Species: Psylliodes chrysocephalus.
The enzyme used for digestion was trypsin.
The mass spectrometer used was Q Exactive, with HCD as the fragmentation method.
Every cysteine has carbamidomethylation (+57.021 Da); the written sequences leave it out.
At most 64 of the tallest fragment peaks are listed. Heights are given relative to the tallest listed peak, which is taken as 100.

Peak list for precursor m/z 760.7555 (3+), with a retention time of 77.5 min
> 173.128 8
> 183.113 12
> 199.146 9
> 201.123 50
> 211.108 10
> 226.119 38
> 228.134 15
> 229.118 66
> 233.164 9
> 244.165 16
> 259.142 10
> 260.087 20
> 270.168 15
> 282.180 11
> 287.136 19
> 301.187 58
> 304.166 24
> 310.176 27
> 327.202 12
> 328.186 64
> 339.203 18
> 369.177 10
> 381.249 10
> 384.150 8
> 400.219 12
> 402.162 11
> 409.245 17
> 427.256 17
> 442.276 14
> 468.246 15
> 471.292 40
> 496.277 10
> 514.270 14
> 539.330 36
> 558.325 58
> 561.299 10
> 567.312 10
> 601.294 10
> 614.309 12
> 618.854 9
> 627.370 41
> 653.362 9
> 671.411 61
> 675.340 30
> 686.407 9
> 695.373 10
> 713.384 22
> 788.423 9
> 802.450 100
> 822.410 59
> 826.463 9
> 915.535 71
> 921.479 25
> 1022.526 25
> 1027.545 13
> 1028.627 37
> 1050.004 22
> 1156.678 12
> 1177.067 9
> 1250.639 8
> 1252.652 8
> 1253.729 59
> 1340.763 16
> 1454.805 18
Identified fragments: a2 at 201.123 | b2-H2O at 211.108 | internal PQ at 226.119 | internal IN at 228.134 | b2 at 229.118 | y2 at 244.165 | y3 at 301.187 | y7-H2O 2+ at 327.202 | internal PQL at 339.203 | y5 at 471.292 | y6 at 558.325 | b6-H2O at 567.312 | y12-NH3 2+ at 618.854 | y12 2+ at 627.370 | y7 at 671.411 | b8-H2O at 695.373 | b8 at 713.384 | y8 at 802.450 | b9 at 826.463 | y9 at 915.535 | b11 at 1027.545 | y10 at 1028.627 | y11 at 1156.678 | b13 at 1252.652 | y12 at 1253.729 | y13 at 1340.763 | y14 at 1454.805
Likeliest peptide: EVIVSGGAINSPQLLMLSGIGPK
Reliability: 60%
Could also be: EVVISGGAINSPQLLMLSGIGPK (30%)
The order of two neighbouring residues is in doubt.